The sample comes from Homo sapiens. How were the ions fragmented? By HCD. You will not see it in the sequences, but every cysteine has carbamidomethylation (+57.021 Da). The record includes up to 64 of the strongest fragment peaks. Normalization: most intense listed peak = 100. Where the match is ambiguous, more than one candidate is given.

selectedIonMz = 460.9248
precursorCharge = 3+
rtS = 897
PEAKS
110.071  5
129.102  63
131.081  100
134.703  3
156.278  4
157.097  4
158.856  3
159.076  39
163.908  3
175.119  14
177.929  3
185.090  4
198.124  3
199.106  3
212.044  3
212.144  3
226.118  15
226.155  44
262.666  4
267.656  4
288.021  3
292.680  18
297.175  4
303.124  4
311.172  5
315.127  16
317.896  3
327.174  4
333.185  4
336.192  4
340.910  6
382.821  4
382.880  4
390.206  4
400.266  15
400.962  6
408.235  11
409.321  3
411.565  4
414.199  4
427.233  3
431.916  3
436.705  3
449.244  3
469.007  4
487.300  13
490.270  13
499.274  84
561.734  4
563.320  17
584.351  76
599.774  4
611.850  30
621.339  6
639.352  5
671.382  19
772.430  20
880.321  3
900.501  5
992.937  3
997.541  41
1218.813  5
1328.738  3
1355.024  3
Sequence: SAPKPQTSPSPKR (prob. 99%)
Modified residues: none; Theoretical neutral mass: 1379.7521 Da; Precursor mass error: +0.3 ppm; Backbone bonds with an ion: 10 of 12; Protein: Adenylyl cyclase-associated protein 1 (CAP1, Q01518); Position in protein: 301-313; Order not shown by the fragments: P5-Q6, P11-K12
Interpreted peaks:
131.081: a2
499.274: y9++
584.351: y5
226.155: internal PK
997.541: y9
159.076: b2
611.850: y11++
772.430: y7
671.382: y6
292.680: y5++
563.320: y10++
400.266: y3
226.118: internal PQ
175.119: y1
490.270: y9-H2O++
487.300: y4
408.235: y11+++
336.192: y6++
414.199: internal PQTS
157.097: internal SP-CO
390.206: b8-H2O++
185.090: internal SP
198.124: internal PQ-CO
431.916: y12+++